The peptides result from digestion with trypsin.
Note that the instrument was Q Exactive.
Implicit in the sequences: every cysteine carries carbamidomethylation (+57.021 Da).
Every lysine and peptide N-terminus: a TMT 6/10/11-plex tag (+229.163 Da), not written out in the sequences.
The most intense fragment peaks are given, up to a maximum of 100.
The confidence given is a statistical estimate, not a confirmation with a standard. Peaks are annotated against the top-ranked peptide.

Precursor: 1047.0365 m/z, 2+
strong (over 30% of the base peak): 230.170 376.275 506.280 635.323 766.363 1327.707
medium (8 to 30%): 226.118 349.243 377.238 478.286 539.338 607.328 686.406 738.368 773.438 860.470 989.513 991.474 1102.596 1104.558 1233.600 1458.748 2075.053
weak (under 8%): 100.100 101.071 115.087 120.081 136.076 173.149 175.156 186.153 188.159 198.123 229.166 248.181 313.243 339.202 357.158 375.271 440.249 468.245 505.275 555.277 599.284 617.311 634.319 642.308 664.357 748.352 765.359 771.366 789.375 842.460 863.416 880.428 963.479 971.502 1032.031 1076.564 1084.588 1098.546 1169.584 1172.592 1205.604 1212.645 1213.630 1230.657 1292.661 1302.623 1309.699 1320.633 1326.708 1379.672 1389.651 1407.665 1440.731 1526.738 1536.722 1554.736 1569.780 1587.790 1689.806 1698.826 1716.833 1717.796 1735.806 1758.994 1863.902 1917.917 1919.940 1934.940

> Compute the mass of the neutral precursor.
2092.058 Da, from (m/z − 1.00728) × 2.

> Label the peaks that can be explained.
ion	m/z
b_3	635.32
b_4	766.36
cleaved tag	230.17
y_9	1327.71
b_2	506.28
y_1	376.28
y_5	860.47
y_2	539.34
a_3	607.33
b_1	377.24
b_6	991.47
a_4	738.37
y_6	989.51
y_4	773.44
y_3	686.41
y_7	1102.60
b_8	1233.60
a_1	349.24
b_7	1104.56
internal PQ	226.12
y_10	1458.75
a_2	478.29
a_6	963.48
internal PQLE	468.25
y_11	1587.79
y_12	1716.83
y_8	1230.66
internal PQL	339.20
b_5	863.42
y_9-H2O	1309.70
b_9	1320.63
b_12	1717.80
b_10-H2O	1389.65
b_10	1407.67
a_7	1076.56
b_11	1554.74
y_6-H2O	971.50
Imm-F	120.08
y_8-NH3	1213.63
b_11-H2O	1536.72
internal PQLES	555.28
a_11	1526.74
Imm-Y	136.08
y_5-H2O	842.46
a_8	1205.60
b_4-H2O	748.35
b_9-H2O	1302.62
a_10	1379.67
y_11-H2O	1569.78
y_12-H2O	1698.83
a_12	1689.81
internal PQ-CO	198.12
y_9++	664.36
y_10-H2O	1440.73
b_3-H2O	617.31
y_8-H2O	1212.65
internal MPQ	357.16
Imm-Q	101.07
internal PQLESS	642.31
y_7-H2O	1084.59

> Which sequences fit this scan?
FEEMPQLESSFYK, probability 99%

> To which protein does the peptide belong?
YdhG-like domain-containing protein (TMSFP482_23180, A0A5S9C746), residues 145 to 157; number of other genes with the same peptide: 8.

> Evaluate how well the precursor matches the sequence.
Error -0.4 ppm vs. calculated m/z 1047.0369.

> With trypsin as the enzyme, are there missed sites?
Missed cleavages: none.

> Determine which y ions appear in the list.
y1, y2, y3, y4, y5, y6, y7, y8, y9, y10, y11 and y12.